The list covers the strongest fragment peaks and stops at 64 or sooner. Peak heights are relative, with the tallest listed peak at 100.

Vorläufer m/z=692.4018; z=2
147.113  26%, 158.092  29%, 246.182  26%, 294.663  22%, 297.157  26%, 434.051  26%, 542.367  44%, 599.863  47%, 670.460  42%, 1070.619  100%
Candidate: NAKGEVDKPAKVK
Probability: 99%
Alternative assignments: none found
Monoisotopic mass: 1382.7882 Da; Precursor mass error: +0.6 ppm; Intensity explained: 87%; Backbone bonds with an ion: 6 of 12; Precursor neutral mass: 1382.789 Da; Stretches of unproven order: N1-A2, G4-D7, P9-K11
Peaks accounted for:
- y(1), 147.113
- a(2), 158.092
- y(2), 246.182
- b(3)-NH3, 297.157
- y(5), 542.367
- y(11) 2+, 599.863
- y(6), 670.460
- y(10), 1070.619

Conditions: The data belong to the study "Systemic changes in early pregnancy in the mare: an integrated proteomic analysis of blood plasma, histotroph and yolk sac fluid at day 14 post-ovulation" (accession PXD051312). Organism(s): Equus caballus. Digestion of the proteins employed trypsin. Note that fragmentation was by HCD.